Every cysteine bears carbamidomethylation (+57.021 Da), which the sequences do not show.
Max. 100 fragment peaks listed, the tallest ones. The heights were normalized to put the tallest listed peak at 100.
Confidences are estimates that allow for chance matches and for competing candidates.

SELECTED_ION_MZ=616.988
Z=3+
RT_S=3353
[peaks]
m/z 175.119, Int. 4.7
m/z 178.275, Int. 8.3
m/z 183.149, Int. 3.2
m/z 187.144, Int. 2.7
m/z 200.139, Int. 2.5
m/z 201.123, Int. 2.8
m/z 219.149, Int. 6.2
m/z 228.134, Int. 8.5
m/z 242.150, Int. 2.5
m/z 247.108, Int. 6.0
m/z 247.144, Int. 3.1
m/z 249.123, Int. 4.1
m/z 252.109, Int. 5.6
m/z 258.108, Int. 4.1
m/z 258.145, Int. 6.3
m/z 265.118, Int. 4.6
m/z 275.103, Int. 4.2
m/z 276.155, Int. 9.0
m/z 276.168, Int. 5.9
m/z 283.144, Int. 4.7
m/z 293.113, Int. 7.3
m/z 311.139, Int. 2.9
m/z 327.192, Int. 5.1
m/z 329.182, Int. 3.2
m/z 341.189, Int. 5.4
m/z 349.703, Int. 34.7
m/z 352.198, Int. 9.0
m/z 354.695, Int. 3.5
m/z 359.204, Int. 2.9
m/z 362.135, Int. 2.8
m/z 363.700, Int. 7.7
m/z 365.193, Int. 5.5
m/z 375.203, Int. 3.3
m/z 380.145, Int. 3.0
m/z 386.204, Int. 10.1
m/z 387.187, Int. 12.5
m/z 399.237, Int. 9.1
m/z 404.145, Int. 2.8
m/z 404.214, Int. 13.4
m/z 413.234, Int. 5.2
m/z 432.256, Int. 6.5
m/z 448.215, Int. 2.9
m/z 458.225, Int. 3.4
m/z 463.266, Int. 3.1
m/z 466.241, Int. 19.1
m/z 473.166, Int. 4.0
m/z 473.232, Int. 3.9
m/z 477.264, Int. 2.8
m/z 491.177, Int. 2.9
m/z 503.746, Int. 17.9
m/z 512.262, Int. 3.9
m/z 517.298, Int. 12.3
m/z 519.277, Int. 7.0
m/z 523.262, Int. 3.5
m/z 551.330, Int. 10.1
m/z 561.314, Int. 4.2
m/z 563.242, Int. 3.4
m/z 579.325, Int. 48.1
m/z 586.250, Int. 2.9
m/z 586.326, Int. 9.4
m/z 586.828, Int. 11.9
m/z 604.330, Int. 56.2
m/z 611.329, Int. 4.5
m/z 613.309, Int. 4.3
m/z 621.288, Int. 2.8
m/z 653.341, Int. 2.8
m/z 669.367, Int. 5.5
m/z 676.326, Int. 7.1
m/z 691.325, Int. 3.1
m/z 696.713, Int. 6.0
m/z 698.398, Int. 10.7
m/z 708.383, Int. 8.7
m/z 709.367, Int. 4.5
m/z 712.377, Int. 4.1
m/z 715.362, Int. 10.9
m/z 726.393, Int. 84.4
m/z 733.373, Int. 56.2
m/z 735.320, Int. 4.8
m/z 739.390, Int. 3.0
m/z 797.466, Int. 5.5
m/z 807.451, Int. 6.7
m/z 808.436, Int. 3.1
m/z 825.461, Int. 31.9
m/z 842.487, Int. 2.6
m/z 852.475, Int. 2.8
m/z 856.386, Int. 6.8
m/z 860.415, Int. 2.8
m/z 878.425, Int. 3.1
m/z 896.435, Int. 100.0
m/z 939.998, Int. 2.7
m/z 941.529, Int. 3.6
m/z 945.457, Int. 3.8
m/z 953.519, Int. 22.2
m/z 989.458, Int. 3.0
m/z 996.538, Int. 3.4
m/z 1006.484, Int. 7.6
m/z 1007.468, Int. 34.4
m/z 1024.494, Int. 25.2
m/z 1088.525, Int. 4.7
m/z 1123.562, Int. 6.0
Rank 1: TLHNIFVQYESLQEK, 0.99
Modified residues: none; Chemical formula: C84H129N21O26; Matched intensity: 76%; Cleavages seen: 11 of 14; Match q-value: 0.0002; From protein: Origin recognition complex subunit 5 (ORC5, P50874); Residues: 111-125; Observed mass: 1847.942 Da; Order taken from the database: T1-H3, E14-K15
Annotation: a2 187.144, internal NI-CO 200.139, internal SL 201.123, internal FV-CO 219.149, internal NI 228.134, internal LQ 242.150, internal FV 247.144, internal HN 252.109, internal QE 258.108, y2-H2O 258.145, internal YE-CO 265.118, internal YE-H2O 275.103, y2 276.155, internal YE 293.113, internal SLQ 329.182, b3 352.198, b6-H2O^2 354.695, internal YES-H2O 362.135, b6^2 363.700, internal LHN 365.193, internal NIF 375.203, internal YES 380.145, y3-H2O 386.204, y3-NH3 387.187, y3 404.214, b7^2 413.234, internal ESLQ 458.225, b4 466.241, b8^2 477.264, y8-H2O^2 503.746, internal HNIF 512.262, y4 517.298, a5 551.330, b5-H2O 561.314, b5 579.325, y5-H2O 586.326, y5 604.330, a6 698.398, b6-H2O 708.383, b6-NH3 709.367, y6-H2O 715.362, b6 726.393, y6 733.373, a7 797.466, b7-H2O 807.451, b7-NH3 808.436, b7 825.461, y7-H2O 878.425, y7 896.435, b8 953.519, y8-H2O 1006.484, y8-NH3 1007.468, y8 1024.494, y9 1123.562

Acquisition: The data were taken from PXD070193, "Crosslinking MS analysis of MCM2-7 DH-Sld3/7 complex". Organism of origin: Saccharomyces cerevisiae. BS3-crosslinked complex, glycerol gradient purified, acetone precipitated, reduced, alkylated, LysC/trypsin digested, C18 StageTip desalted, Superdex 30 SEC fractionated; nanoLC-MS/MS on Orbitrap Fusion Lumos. Conditions of this sample: run type: fraction series; material: purified MCM2-7 double hexamer-Sld3/Sld7 protein complex; treatment: BS3 crosslinking; dose: 5 mM BS3; extract: tryptic peptides, size exclusion enriched crosslinked peptides; fraction: SEC fraction 10. The digesting enzyme was trypsin. Instrument for these spectra: Orbitrap Fusion Lumos.